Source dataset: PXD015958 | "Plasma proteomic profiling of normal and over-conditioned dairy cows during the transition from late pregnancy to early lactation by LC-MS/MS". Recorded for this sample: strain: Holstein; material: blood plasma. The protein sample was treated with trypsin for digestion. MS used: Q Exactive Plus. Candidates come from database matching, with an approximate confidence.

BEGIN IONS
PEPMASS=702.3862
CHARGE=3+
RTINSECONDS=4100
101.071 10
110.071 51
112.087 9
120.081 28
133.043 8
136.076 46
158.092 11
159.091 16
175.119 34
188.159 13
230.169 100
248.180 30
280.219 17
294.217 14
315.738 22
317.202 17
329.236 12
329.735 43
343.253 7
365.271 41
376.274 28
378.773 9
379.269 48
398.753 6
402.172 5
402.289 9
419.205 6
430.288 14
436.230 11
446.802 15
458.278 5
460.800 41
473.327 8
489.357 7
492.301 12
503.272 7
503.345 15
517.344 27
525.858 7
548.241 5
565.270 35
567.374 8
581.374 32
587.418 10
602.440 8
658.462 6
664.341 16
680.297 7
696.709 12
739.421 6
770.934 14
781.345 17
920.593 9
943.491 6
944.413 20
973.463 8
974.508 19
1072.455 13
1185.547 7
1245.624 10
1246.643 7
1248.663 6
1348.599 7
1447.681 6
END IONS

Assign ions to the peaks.
230.169: tag ion, 379.269: b3++, 136.076: Y immonium, 329.735: b2++, 460.800: b4++, 565.270: y4+, 175.119: y1+, 581.374: b6++, 120.081: F immonium, 517.344: b5++, 944.413: y7+, 781.345: y6+, 770.934: b9++, 294.217: b1++, 1072.455: y8+, 696.709: precursor-NH3+++, 158.092: y1-NH3+, 436.230: y3+, 101.071: Q immonium, 587.418: b1+, 920.593: b4+, 112.087: R-NH3 immonium, 1348.599: y10+, 1185.547: y9+, 680.297: y5+, 419.205: y3-NH3+, 658.462: b2+, 1447.681: y11+, 548.241: y4-NH3+

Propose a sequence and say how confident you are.
(+229.16)-K(+229.16)AVYLQYTDENFR 0.99

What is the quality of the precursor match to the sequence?
A theoretical m/z of 702.3859 puts the error at +0.4 ppm.

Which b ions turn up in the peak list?
b1, b2, b3, b4, b5, b6 and b9.